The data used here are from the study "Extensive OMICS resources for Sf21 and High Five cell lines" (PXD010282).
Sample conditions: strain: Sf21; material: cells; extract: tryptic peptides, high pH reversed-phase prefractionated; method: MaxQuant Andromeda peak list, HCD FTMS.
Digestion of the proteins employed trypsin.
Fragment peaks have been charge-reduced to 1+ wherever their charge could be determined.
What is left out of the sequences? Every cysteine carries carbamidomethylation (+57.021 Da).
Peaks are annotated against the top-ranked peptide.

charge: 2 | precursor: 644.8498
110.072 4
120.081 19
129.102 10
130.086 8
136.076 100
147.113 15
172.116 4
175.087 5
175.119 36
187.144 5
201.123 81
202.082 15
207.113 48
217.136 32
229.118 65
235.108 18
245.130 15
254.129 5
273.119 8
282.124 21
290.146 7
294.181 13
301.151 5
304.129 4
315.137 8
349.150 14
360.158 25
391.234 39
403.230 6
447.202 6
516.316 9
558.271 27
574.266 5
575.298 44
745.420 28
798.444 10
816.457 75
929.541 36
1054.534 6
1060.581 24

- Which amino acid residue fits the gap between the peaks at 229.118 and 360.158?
  Peak-to-peak difference 131.040; matches methionine (M), residue mass 131.040.

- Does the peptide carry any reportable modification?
  None.

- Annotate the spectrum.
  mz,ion
201.123,a2
816.457,y7
229.118,b2
929.541,y8
175.119,y1
217.136,int. IM-CO
745.420,y6
360.158,b3
1060.581,y9
245.130,int. IM
798.444,y7-H2O
516.316,y4
273.119,y2-NH3
290.146,y2
403.230,y3
301.151,int. ATQ

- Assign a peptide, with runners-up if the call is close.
  DIMIATQILDR (secure, 99%)